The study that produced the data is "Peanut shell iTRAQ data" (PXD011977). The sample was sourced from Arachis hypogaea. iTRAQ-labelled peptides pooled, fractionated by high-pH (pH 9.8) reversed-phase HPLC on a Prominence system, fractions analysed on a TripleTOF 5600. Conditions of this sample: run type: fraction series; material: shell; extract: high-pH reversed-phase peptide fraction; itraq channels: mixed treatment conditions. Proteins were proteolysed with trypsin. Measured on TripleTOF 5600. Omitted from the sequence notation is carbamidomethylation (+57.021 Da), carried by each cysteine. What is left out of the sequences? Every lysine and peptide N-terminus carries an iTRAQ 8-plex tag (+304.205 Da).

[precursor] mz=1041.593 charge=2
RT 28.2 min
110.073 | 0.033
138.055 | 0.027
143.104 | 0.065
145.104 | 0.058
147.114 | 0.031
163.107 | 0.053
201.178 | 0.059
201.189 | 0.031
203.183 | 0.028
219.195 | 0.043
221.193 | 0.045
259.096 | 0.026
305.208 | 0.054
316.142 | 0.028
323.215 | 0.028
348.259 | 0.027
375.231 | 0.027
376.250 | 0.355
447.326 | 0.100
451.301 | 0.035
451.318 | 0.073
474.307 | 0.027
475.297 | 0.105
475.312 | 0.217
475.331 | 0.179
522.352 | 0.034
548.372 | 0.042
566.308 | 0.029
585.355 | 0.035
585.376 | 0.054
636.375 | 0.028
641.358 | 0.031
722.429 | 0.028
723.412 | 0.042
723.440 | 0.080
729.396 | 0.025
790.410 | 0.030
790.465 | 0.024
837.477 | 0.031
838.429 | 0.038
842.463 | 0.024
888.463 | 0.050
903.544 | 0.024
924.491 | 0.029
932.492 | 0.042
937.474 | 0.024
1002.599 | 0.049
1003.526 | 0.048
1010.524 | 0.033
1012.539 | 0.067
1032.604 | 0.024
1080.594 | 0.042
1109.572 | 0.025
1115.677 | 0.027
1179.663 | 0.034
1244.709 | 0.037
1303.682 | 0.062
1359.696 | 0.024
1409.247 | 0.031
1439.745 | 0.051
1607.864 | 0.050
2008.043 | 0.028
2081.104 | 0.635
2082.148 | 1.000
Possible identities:
1. AVPMSLVLEDSNAK | 0.99
Chemical formula: C77[13C]14H156N22[15N]2O28S; Calculated monoisotopic mass: 2081.1652 Da; Share of listed intensity explained: 25%; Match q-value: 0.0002; Order not shown by the fragments: P3-L6, S11-N12
Fragment annotation:
110.073 | 0.033 (unknown)
138.055 | 0.027 (unknown)
143.104 | 0.065 (unknown)
145.104 | 0.058 (unknown)
147.114 | 0.031 (unknown)
163.107 | 0.053 (unknown)
201.178 | 0.059 (unknown)
201.189 | 0.031 (unknown)
203.183 | 0.028 (unknown)
219.195 | 0.043 (unknown)
221.193 | 0.045 (unknown)
259.096 | 0.026 (unknown)
305.208 | 0.054 (unknown)
316.142 | 0.028 (unknown)
323.215 | 0.028 (unknown)
348.259 | 0.027 (a1)
375.231 | 0.027 (unknown)
376.250 | 0.355 (b1)
447.326 | 0.100 (a2)
451.301 | 0.035 (unknown)
451.318 | 0.073 (y1)
474.307 | 0.027 (unknown)
475.297 | 0.105 (unknown)
475.312 | 0.217 (b2)
475.331 | 0.179 (unknown)
522.352 | 0.034 (y2)
548.372 | 0.042 (unknown)
566.308 | 0.029 (unknown)
585.355 | 0.035 (unknown)
585.376 | 0.054 (unknown)
636.375 | 0.028 (unknown)
641.358 | 0.031 (unknown)
722.429 | 0.028 (unknown)
723.412 | 0.042 (unknown)
723.440 | 0.080 (y4)
729.396 | 0.025 (unknown)
790.410 | 0.030 (unknown)
790.465 | 0.024 (unknown)
837.477 | 0.031 (unknown)
838.429 | 0.038 (unknown)
842.463 | 0.024 (unknown)
888.463 | 0.050 (unknown)
903.544 | 0.024 (b6)
924.491 | 0.029 (unknown)
932.492 | 0.042 (unknown)
937.474 | 0.024 (unknown)
1002.599 | 0.049 (b7)
1003.526 | 0.048 (unknown)
1010.524 | 0.033 (unknown)
1012.539 | 0.067 (unknown)
1032.604 | 0.024 (prec-H2O 2+)
1080.594 | 0.042 (y7)
1109.572 | 0.025 (unknown)
1115.677 | 0.027 (b8)
1179.663 | 0.034 (y8)
1244.709 | 0.037 (b9)
1303.682 | 0.062 (unknown)
1359.696 | 0.024 (unknown)
1409.247 | 0.031 (unknown)
1439.745 | 0.051 (unknown)
1607.864 | 0.050 (y12)
2008.043 | 0.028 (unknown)
2081.104 | 0.635 (unknown)
2082.148 | 1.000 (unknown)